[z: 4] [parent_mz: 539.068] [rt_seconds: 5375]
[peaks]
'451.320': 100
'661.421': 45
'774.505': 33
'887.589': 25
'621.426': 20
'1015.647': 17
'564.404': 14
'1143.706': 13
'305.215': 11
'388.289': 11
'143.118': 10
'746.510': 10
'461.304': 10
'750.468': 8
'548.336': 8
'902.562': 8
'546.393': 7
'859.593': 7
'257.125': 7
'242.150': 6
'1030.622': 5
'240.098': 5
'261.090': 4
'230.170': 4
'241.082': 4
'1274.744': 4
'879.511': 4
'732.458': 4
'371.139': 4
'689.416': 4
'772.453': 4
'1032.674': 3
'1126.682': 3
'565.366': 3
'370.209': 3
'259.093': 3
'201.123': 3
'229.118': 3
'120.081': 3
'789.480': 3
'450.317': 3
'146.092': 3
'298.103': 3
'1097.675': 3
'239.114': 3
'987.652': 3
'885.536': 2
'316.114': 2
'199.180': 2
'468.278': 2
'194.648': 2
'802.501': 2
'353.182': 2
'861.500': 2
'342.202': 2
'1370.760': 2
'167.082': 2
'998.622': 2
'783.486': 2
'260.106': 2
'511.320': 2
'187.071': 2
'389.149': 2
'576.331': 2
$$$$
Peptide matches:
  IK[TMTpro]DLLQQMEEGLK[TMTpro], 99%
Modified residues: a TMTpro tag on K2 and a TMTpro tag on K13; Calculated monoisotopic mass: 2152.2423 Da; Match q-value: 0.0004; Order taken from the database: I1-K2
Ions assigned:
451.320,y1
661.421,b3
774.505,b4
887.589,b5
621.426,y3
1015.647,b6
564.404,y2
1143.706,b7
305.215,whole tag
746.510,a4
750.468,y4
548.336,internal-K[TMTpro]D
546.393,b2
859.593,a5
257.125,internal-QQ
242.150,internal-LQ
261.090,internal-ME
241.082,internal-EE-18
1274.744,b8
879.511,y5
732.458,y4-18
371.139,internal-QME-18
1126.682,b7-17
370.209,internal-LQQ
259.093,internal-EE
201.123,internal-DL-28
229.118,internal-DL
298.103,internal-EEG-18
987.652,a6
316.114,internal-EEG
861.500,y5-18
342.202,internal-DLL
998.622,b6-17
260.106,internal-QM
187.071,internal-EG
389.149,internal-QME

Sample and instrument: Sample species: Rattus norvegicus. Proteolysis was carried out with trypsin. Spectrometer: Q Exactive HF.